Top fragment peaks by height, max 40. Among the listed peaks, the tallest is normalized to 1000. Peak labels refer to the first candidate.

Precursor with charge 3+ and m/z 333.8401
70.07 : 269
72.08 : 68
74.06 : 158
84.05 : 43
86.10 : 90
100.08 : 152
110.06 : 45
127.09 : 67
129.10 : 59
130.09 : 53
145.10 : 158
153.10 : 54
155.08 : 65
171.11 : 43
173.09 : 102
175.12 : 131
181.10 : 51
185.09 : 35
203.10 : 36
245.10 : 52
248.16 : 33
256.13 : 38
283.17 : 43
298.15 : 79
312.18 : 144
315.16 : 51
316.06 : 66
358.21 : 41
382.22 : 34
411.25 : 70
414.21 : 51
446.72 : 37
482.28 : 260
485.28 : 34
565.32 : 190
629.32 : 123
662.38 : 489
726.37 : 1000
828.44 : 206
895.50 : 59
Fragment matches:
175.12 y1 +R
312.18 y2 +H
411.25 y3 +V
482.28 y4 +A
629.32 y5 +M[+15.9949]
315.16 y5²⁺
726.37 y6 +P
414.21 y7²⁺ +T
173.09 b2 +AT
565.32 y5-CH4SO
283.17 y5-CH4SO²⁺
662.38 y6-CH4SO
382.22 y7-CH4SO²⁺
155.08 b2-H2O
256.13 b3-H2O
145.10 a2
171.11 int(AV)
185.09 int(TT-H2O)
203.10 int(TT)
245.10 int(PM[+15.9949])
70.07 P immonium
72.08 V immonium
74.06 T immonium
Sequences that fit:
- ATTPM[+15.9949]AVHR (confidence 99%)
Modifications: oxidation on M5
Calculated monoisotopic mass: 998.4967 Da
Backbone bonds with an ion: 7 of 8
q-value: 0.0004
Organism: Homo sapiens
Measured neutral mass: 998.498 Da
Residues whose order the peaks leave open: A1-T2

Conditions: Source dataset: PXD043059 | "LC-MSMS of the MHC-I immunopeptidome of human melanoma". organism=Homo sapiens. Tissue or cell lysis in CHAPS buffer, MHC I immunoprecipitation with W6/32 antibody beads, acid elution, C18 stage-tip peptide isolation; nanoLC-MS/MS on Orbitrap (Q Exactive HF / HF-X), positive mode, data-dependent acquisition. Recorded for this sample: extract: MHC class I immunoprecipitated peptides. Protease digestion: not performed.